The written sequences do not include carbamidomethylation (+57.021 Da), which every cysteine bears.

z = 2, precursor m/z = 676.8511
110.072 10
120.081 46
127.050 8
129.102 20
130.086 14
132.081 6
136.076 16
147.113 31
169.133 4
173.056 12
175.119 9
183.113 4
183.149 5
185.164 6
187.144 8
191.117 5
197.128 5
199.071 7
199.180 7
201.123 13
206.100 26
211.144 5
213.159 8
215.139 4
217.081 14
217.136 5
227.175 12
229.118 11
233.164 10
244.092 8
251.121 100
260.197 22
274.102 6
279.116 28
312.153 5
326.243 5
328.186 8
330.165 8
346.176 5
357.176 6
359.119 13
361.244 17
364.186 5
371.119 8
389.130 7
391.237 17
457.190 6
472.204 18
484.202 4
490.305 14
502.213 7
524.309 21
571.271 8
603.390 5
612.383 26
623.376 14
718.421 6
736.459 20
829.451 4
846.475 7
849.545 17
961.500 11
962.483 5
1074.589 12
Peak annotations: 147.113 [y1], 260.197 [y2], 391.237 [y3], 490.305 [y4], 603.390 [y5], 718.421 [y6], 846.475 [y7], 961.500 [y8], 1074.589 [y9], 279.116 [b2], 129.102 [y1-H2O], 130.086 [y1-NH3], 829.451 [y7-NH3], 251.121 [a2], 185.164 [IV-CO internal], 201.123 [LD-CO internal], 213.159 [IV internal], 229.118 [LD internal], 244.092 [DQ internal], 328.186 [DIV internal], 357.176 [LDQ internal], 359.119 [DQD internal], 472.204 [LDQD internal], 120.081 [immonium F]
Ranked matches:
- MFLDQDIVMLK - 99%
Calculated monoisotopic mass: 1351.6880 Da
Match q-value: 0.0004
Measured neutral mass: 1351.688 Da
Order taken from the database: M1-F2

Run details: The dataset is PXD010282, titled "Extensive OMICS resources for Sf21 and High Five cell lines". The study's record names Spodoptera frugiperda and Trichoplusia ni. Recorded for this sample: strain: Sf21; material: cells; extract: tryptic peptides, high pH reversed-phase prefractionated; method: MaxQuant Andromeda peak list, HCD FTMS. For digestion, trypsin was used. Fragments with a clear isotope pattern were recalculated as singly charged ions.